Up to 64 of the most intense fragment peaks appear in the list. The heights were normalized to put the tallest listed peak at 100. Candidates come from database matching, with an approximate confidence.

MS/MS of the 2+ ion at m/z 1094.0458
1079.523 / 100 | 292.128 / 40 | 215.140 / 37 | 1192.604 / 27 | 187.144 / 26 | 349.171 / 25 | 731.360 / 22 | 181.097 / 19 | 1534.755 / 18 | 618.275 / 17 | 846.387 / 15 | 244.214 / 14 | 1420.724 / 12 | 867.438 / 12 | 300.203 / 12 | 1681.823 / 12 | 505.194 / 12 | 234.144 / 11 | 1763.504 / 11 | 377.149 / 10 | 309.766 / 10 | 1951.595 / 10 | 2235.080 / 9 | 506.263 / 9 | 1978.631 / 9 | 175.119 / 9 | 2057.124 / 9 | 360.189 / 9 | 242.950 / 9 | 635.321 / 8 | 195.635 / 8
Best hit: TLYQFNDLLPDEYLIDSK, probability 99%
Molecular formula: C101H151N21O33
Theoretical neutral mass: 2186.0783 Da
Intensity explained: 72%
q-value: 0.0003
Source protein: TPR1-like CTLH-containing domain-containing protein (EHI_138520, C4M3J4)
Measured neutral mass: 2186.077 Da
Order not fixed by the main ion series: T1-L2, Y3-Q4, D7-L8, P10-D11, E12-I15, S17-K18
Peak identities: a2 (187.144) | b2 (215.140) | y2 (234.144) | YQ internal (292.128) | y3 (349.171) | b3-H2O (360.189) | PDEY internal (505.194) | b4 (506.263) | PDEYL internal (618.275) | b5-H2O (635.321) | PDEYLI internal (731.360) | y7 (867.438) | y9 (1079.523) | y10 (1192.604) | y12 (1420.724) | y13 (1534.755) | y14 (1681.823)

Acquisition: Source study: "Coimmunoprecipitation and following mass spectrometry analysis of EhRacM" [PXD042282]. Species sampled: Entamoeba histolytica HM-1:IMSS. Digestion: trypsin. Mass spectrometer: Orbitrap Fusion Lumos.